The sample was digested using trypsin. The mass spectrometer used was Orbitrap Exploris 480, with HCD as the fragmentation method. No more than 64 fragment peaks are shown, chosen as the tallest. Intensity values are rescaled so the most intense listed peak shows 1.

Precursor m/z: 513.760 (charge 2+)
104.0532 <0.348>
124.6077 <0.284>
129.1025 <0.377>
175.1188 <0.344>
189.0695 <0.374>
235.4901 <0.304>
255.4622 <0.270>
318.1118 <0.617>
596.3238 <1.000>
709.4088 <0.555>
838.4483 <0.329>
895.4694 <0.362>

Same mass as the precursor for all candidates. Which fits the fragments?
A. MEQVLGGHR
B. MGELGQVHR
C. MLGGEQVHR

Option: B; peptide: MGELGQVHR. Ion matches (b and y): 2 for A, 7 for B and 2 for C.

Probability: 99%
Peak assignments:
104.0532 imm M
175.1188 y1
189.0695 b2
318.1118 b3
596.3238 y5
709.4088 y6
838.4483 y7
895.4694 y8